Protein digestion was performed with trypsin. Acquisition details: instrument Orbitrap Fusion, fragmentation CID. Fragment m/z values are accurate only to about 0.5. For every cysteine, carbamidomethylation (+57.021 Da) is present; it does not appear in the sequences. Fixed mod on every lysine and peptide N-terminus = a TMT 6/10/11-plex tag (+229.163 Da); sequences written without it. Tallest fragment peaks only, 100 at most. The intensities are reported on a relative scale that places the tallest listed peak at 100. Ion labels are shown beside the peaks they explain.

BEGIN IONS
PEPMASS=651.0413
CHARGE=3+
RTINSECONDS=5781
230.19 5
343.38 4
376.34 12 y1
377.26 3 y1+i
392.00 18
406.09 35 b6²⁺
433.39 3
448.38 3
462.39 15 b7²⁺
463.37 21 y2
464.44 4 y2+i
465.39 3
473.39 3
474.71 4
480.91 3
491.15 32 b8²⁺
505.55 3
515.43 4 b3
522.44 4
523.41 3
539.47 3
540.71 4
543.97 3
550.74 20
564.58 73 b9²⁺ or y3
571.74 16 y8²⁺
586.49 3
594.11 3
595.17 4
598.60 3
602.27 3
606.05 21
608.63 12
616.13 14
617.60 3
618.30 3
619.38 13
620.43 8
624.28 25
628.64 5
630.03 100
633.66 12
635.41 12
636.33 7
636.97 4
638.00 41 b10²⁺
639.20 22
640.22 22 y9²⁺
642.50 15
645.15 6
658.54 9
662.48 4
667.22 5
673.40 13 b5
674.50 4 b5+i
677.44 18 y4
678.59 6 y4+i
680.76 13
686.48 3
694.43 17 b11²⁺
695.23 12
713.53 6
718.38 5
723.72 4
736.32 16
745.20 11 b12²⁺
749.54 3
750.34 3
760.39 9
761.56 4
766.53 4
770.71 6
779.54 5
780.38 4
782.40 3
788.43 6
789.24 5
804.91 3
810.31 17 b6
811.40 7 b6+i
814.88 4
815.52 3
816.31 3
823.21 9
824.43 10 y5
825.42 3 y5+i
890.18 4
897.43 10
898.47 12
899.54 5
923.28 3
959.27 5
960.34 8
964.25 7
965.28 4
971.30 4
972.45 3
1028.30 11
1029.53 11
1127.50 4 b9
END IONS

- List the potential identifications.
  TLATGHLGFM[Oxidation]ITSK (0.99)

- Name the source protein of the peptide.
  FRAS1-related extracellular matrix protein 2 (FREM2, Q5SZK8), residues 1669 to 1682.

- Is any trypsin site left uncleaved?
  It has none.

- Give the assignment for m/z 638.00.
  The peak at m/z 638.00 comes from b10²⁺, that is, the first 10 residues (TLATGHLGFM), charge 2+.